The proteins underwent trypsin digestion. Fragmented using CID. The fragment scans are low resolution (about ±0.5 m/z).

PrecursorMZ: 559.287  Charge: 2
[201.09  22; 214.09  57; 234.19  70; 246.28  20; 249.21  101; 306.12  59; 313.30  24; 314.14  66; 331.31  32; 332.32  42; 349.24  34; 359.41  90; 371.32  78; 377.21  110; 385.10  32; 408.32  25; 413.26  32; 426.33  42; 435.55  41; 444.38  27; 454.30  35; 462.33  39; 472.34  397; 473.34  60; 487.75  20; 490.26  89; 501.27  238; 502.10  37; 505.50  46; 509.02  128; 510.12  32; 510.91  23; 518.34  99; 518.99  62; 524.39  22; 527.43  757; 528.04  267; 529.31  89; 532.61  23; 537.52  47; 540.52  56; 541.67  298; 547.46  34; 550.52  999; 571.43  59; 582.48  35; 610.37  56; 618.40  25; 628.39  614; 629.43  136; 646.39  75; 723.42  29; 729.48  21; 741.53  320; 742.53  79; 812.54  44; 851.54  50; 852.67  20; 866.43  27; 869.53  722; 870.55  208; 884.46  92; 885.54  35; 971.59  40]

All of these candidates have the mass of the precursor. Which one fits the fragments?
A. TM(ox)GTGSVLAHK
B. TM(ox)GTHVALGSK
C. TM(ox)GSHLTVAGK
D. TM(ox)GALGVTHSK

D, sequence TM(ox)GALGVTHSK. Matched b and y ions stand at 7 for A, 9 for B, 7 for C and 18 for D.

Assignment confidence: high, 99%
Fragment annotation:
y2	234.19
b2	249.21
b3	306.12
a4	349.24
b4	377.21
y4-H2O	454.30
a5	462.33
y4	472.34
y4 isotope	473.34
b5	490.26
y10 2+	509.02
b6-H2O	529.31
b6	547.46
precursor-H2O 2+	550.52
y5	571.43
y6-H2O	610.37
a7	618.40
y6	628.39
y6 isotope	629.43
b7	646.39
y7-H2O	723.42
b8-H2O	729.48
y7	741.53
y7 isotope	742.53
y8	812.54
y9-H2O	851.54
y9-H2O isotope	852.67
b9-H2O	866.43
y9	869.53
y9 isotope	870.55
b9	884.46
b9 isotope	885.54
b10	971.59